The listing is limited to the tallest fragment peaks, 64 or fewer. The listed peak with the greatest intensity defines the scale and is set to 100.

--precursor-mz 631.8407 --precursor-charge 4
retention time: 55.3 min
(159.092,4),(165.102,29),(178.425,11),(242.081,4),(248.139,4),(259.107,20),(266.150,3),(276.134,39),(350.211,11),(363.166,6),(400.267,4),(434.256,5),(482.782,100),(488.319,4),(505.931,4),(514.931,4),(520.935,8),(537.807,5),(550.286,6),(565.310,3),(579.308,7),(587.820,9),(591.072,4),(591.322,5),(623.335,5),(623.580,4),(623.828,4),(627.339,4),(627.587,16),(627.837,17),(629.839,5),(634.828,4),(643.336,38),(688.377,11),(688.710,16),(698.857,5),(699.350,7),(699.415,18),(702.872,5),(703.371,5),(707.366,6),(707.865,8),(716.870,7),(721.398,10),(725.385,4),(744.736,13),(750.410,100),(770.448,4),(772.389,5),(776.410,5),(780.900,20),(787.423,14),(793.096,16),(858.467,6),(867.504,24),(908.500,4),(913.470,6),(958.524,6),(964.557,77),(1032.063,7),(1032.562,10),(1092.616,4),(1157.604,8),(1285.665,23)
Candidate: FQSVFTVTRQTHQPPAPNSLIR
Chance of being right: 99%
Mods: none
Monoisotopic mass: 2523.3346 Da
Residues the ladder does not order: T6-V7, T8-H12, P17-N18, S19-R22
Assigned peaks:
m/z 488.319: y4
m/z 699.415: y6 +PN
m/z 350.211: y6 2+
m/z 770.448: y7 +A
m/z 867.504: y8 +P
m/z 434.256: y8 2+
m/z 964.557: y9 +P
m/z 482.782: y9 2+
m/z 1092.616: y10 +Q
m/z 858.467: y15 2+
m/z 958.524: y17 2+ +TV
m/z 1032.063: y18 2+ +F
m/z 688.377: y18 3+
m/z 721.398: y19 3+ +V
m/z 750.410: y20 3+ +S
m/z 793.096: y21 3+ +Q
m/z 276.134: b2 +FQ
m/z 363.166: b3 +S
m/z 716.870: b12 2+
m/z 780.900: b13 2+ +Q
m/z 520.935: b13 3+
m/z 913.470: b16 2+ +PPA
m/z 537.807: y10-H2O 2+
m/z 259.107: b2-NH3
m/z 707.865: b12-H2O 2+
m/z 772.389: b13-NH3 2+
m/z 248.139: a2
m/z 627.339: precursor-H2O 4+
m/z 627.587: precursor-NH3 4+
m/z 266.150: PPA internal
m/z 627.837: precursor-NH3 4+ M+1
m/z 688.710: y18 3+ M+1
m/z 1032.562: y18 2+ M+1

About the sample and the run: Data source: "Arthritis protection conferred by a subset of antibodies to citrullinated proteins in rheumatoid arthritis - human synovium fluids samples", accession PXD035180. Sample from Homo sapiens. The sample: material: synovial fluid, immunoprecipitated; clinical group: rheumatoid arthritis. Proteolytic enzyme: trypsin. MS/MS on Orbitrap Fusion Lumos, fragmentation by HCD.